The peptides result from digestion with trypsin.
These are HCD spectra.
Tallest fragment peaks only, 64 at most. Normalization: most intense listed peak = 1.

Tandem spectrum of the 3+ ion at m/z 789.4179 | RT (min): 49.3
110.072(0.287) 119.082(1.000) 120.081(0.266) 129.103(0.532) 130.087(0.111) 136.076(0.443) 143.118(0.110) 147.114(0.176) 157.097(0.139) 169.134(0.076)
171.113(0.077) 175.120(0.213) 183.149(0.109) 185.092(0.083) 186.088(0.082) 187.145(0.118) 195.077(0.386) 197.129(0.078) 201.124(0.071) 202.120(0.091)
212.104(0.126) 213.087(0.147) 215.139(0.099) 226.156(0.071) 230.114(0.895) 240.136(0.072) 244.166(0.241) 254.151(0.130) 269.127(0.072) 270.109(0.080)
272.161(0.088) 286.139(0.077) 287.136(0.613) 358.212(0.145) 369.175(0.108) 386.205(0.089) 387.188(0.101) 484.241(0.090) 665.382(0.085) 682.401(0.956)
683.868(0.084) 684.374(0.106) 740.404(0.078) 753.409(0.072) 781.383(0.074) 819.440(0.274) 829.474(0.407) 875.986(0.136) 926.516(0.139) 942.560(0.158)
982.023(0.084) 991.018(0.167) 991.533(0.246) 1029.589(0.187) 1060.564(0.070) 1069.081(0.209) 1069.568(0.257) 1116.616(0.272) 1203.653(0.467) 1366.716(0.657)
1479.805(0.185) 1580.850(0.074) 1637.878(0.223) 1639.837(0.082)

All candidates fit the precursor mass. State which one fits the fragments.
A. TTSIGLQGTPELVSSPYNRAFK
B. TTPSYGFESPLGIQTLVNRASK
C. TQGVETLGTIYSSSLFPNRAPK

Choose C, TQGVETLGTIYSSSLFPNRAPK.

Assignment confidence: very strong
Marked peaks:
y1 147.114
y2 244.166
y6 682.401
y7 829.474
y8 942.560
y9 1029.589
y10 1116.616
y11 1203.653
y12 1366.716
y12²⁺ 683.868
y13 1479.805
y13²⁺ 740.404
y14 1580.850
y15 1637.878
y15²⁺ 819.440
y16²⁺ 875.986
y17²⁺ 926.516
y18²⁺ 991.018
y20²⁺ 1069.081
b2 230.114
b3 287.136
b4 386.205
y1-H2O 129.103
y1-NH3 130.087
y2-H2O 226.156
y6-NH3 665.382
y18-H2O²⁺ 982.023
y20-NH3²⁺ 1060.564
b2-H2O 212.104
b2-NH3 213.087
b3-H2O 269.127
b3-NH3 270.109
b4-NH3 369.175
a2 202.120
a4 358.212
int(LG-CO) 143.118
int(GV) 157.097
int(LG) 171.113
int(QG) 186.088
int(TL-CO) 187.145
int(TL-H2O) 197.129
int(SL) 201.124
int(TL) 215.139
int(TLG-H2O) 254.151
int(TLG) 272.161
int(GVE) 286.139
int(GVET) 387.188
immonium F 120.081
immonium Y 136.076
y12²⁺+i 684.374